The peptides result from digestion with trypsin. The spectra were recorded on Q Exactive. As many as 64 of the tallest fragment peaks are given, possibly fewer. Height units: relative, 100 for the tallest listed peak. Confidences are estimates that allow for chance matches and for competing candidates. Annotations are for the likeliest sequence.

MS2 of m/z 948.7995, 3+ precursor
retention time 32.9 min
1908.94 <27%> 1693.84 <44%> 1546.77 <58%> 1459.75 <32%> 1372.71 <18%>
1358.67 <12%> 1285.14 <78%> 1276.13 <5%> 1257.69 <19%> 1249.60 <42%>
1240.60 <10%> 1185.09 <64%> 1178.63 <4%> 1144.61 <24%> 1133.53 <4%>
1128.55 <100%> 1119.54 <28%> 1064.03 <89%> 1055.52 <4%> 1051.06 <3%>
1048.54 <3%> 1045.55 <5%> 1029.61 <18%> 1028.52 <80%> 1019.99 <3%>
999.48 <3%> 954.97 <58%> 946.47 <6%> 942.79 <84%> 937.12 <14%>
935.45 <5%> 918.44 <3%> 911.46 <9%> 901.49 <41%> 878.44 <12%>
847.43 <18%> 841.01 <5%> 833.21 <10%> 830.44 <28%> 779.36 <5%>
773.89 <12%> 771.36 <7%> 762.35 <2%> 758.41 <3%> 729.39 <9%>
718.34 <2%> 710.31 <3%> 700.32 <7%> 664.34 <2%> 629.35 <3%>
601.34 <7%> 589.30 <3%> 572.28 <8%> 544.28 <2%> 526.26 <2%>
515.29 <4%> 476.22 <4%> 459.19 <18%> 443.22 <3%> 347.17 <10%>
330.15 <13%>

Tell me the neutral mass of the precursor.
2843.377 Da [(m/z − 1.00728) × 3].

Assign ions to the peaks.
{"b3-NH3": 330.15, "b3": 347.17, "b4-NH3": 459.19, "b4": 476.22, "y9(2+)": 515.29, "b5-NH3": 572.28, "b5": 589.30, "y5": 601.34, "y11(2+)": 629.35, "b6-H2O": 700.32, "b6": 718.34, "y6": 729.39, "b7-H2O": 771.36, "y14(2+)": 773.89, "y7": 830.44, "y15(2+)": 847.43, "y8": 901.49, "y16(2+)": 911.46, "b8-H2O": 918.44, "precursor-H2O(3+)": 942.79, "y17-NH3(2+)": 946.47, "y17(2+)": 954.97, "b18-NH3(2+)": 999.48, "y18-NH3(2+)": 1019.99, "y18(2+)": 1028.52, "y19-NH3(2+)": 1055.52, "y19(2+)": 1064.03, "y20-H2O(2+)": 1119.54, "y20(2+)": 1128.55, "b10-H2O": 1133.53, "y10": 1144.61, "y21(2+)": 1185.09, "y22-H2O(2+)": 1240.60, "y22(2+)": 1249.60, "y11": 1257.69, "y23-H2O(2+)": 1276.13, "y23(2+)": 1285.14, "y24(2+)": 1358.67, "y12": 1372.71, "y13": 1459.75, "y14": 1546.77, "y15": 1693.84, "y17": 1908.94}

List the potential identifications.
1) QFAELEAFSQFSSDLDKATQNQLAR (prob. 99%)

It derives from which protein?
ATP synthase subunit alpha, chloroplastic (atpA, P56757), residues 389 to 413.

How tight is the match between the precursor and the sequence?
The m/z should be 948.7981 in theory, so the error is +1.4 ppm.